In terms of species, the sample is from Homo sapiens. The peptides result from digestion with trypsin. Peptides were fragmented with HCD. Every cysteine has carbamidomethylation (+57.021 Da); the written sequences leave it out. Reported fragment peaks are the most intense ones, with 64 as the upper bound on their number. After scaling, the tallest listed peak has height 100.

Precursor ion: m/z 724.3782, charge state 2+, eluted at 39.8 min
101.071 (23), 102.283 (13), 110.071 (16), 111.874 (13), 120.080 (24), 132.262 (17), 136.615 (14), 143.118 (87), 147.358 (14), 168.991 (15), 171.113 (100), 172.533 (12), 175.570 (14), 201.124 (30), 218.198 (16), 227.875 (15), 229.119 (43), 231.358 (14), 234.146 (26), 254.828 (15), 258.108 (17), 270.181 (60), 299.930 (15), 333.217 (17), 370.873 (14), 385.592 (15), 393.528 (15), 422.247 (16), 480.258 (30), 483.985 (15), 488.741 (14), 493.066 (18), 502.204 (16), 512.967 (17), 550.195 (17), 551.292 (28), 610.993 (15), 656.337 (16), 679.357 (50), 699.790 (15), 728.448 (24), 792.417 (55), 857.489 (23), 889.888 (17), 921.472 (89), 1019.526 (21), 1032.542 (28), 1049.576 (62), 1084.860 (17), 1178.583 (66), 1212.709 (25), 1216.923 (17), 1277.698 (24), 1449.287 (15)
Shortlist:
- GIVEQEIQAM[Oxidation]VSK, 99%
Mods: oxidation on M10; Chemical formula: C61H106N16O22S; Theoretical neutral mass: 1446.7388 Da; Neutral mass: 1446.742 Da; Stretches of unproven order: G1-I2, E4-Q5, S12-K13
Peak assignments: [(171.113, "b(2)"), (921.472, "y(8)"), (143.118, "a(2)"), (1178.583, "y(10)"), (270.181, "b(3)"), (792.417, "y(7)"), (679.357, "y(6)"), (229.119, "internal VE"), (201.124, "internal VE-CO"), (480.258, "y(4)"), (551.292, "y(5)"), (234.146, "y(2)"), (101.071, "imm(Q)"), (333.217, "y(3)"), (656.337, "b(6)")]